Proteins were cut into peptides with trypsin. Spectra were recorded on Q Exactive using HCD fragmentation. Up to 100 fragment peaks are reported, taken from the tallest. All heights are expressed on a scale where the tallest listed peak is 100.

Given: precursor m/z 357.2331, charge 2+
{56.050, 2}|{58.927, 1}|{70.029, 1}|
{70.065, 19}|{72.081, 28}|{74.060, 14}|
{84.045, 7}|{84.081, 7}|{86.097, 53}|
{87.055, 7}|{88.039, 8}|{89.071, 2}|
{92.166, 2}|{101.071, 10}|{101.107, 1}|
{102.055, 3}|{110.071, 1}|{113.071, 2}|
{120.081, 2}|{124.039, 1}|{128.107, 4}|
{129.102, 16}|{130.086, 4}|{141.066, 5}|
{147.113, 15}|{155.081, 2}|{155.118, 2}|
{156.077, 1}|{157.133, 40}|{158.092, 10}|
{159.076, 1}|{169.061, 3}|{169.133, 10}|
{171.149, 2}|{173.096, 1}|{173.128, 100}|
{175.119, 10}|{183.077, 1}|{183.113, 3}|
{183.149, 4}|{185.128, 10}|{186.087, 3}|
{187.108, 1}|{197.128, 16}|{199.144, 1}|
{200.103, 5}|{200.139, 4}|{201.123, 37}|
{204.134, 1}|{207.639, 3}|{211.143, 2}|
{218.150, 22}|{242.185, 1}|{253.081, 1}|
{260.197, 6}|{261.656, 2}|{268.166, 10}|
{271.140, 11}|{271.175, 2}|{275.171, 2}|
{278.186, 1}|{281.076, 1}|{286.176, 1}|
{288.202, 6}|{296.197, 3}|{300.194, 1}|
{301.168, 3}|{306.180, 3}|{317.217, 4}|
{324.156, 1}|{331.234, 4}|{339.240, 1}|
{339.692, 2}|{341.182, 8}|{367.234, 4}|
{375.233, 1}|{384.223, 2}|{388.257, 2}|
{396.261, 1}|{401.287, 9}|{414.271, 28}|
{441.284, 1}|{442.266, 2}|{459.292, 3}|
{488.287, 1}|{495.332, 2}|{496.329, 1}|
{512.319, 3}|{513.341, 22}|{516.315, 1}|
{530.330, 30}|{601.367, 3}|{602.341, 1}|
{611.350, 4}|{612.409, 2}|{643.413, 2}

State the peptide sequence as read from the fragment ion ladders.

At charge 2+, a precursor m/z of 357.2331 gives a neutral mass of 712.452 Da.

Stepping through the y ions from the C-terminus, beginning from water plus a proton (19.018):
y1 147.113: +128.095 = K
y2 218.150: +71.037 = A
y3 317.217: +99.067 = V
y4 414.271: +97.054 = P
y5 513.341: +99.070 = V
y6 612.409: +99.068 = V
Intact peptide (MH+) less the final y ion: 101.05 = T

b series, read from the N-terminus, beginning at a proton (1.007):
b2 201.123: +200.116 = perhaps L/I + S, or T + V (order unknown)
b3 300.194: +99.071 = V

Matched to TVVPVAK, 712.448 Da calc.

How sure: 0.99
Ion assignments: y1+ (147.113), y2+ (218.150), y3+ (317.217), y4+ (414.271), y4++ (207.639), y5+ (513.341), y6+ (612.409), b2+ (201.123), b3+ (300.194), y1-H2O+ (129.102), y1-NH3+ (130.086), y2-H2O+ (200.139), y4-H2O+ (396.261), b2-H2O+ (183.113), a1+ (74.060), a2+ (173.128), int(VP-CO) (169.133), int(VV-CO) (171.149), int(VP) (197.128), int(VV) (199.144), int(PVA) (268.166), int(VVP) (296.197), int(VPVA) (367.234), imm(P) (70.065), imm(V) (72.081), imm(K-NH3) (84.081), imm(K) (101.107)